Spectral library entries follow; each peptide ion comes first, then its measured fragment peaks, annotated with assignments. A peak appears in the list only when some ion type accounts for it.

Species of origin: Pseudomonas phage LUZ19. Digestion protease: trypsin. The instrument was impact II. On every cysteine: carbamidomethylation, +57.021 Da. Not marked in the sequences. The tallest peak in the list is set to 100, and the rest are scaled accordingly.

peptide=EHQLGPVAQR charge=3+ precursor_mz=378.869
m/z 175.12, I 16, ann y1
m/z 249.09, I 16, ann b2-H2O
m/z 266.12, I 9, ann HQ internal
m/z 267.11, I 44, ann b2
m/z 285.67, I 5, ann y5²⁺
m/z 286.15, I 21, ann y2-NH3
m/z 303.18, I 40, ann y2
m/z 357.19, I 18, ann y3-NH3
m/z 374.21, I 100, ann y3
m/z 377.15, I 22, ann b3-H2O
m/z 395.17, I 55, ann b3
m/z 473.28, I 56, ann y4
m/z 490.24, I 7, ann b4-H2O
m/z 508.24, I 7, ann b4
m/z 547.26, I 9, ann b5-H2O
m/z 548.25, I 6, ann b5-NH3
m/z 565.27, I 30, ann b5
m/z 570.34, I 27, ann y5
m/z 627.36, I 5, ann y6
Estimated confidence: 99%

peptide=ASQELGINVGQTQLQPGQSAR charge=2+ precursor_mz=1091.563
m/z 269.12, I 7, ann b3-H2O
m/z 283.14, I 4, ann QPG internal
m/z 287.13, I 8, ann b3
m/z 300.15, I 4, ann ELG internal
m/z 333.18, I 8, ann y3
m/z 371.19, I 7, ann QEL internal
m/z 396.22, I 3, ann LQPG internal
m/z 398.24, I 3, ann LGIN internal
m/z 399.15, I 4, ann b4-NH3
m/z 416.17, I 19, ann b4
m/z 441.21, I 4, ann PGQSA internal
m/z 458.22, I 5, ann SQEL internal
m/z 501.26, I 3, ann a5
m/z 511.25, I 5, ann b5-H2O
m/z 518.26, I 4, ann y5
m/z 529.26, I 6, ann b5
m/z 558.29, I 3, ann a6
m/z 568.27, I 4, ann b6-H2O
m/z 569.25, I 4, ann b6-NH3
m/z 586.28, I 10, ann b6
m/z 598.29, I 11, ann y6-NH3
m/z 615.32, I 100, ann y6
m/z 681.35, I 3, ann b7-H2O
m/z 699.37, I 5, ann b7
m/z 726.36, I 5, ann y7-NH3
m/z 743.38, I 20, ann y7
m/z 813.41, I 3, ann b8
m/z 856.46, I 9, ann y8
m/z 984.52, I 7, ann y9
m/z 1085.57, I 11, ann y10
m/z 1213.64, I 4, ann y11
m/z 1270.65, I 28, ann y12
m/z 1369.72, I 8, ann y13
m/z 1466.74, I 3, ann y14-NH3
m/z 1483.76, I 16, ann y14
m/z 1653.87, I 9, ann y16
Estimated confidence: 99%

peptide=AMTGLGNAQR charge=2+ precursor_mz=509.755
m/z 286.15, I 4, ann y2-NH3
m/z 290.11, I 2, ann MTG internal
m/z 303.17, I 14, ann y2
m/z 304.13, I 4, ann b3
m/z 329.68, I 3, ann y6²⁺
m/z 343.14, I 7, ann b4-H2O
m/z 357.19, I 4, ann y3-NH3
m/z 361.15, I 3, ann b4
m/z 374.21, I 9, ann y3
m/z 399.71, I 5, ann y8-H2O²⁺
m/z 408.72, I 3, ann y8²⁺
m/z 456.22, I 3, ann b5-H2O
m/z 465.23, I 9, ann y9-H2O²⁺
m/z 488.26, I 12, ann y4
m/z 500.75, I 4, ann prec-H2O²⁺
m/z 528.25, I 6, ann y5-NH3
m/z 545.28, I 90, ann y5
m/z 658.36, I 28, ann y6
m/z 698.36, I 4, ann y7-NH3
m/z 715.38, I 74, ann y7
m/z 798.41, I 8, ann y8-H2O
m/z 816.43, I 100, ann y8
m/z 947.47, I 2, ann y9
Estimated confidence: 99%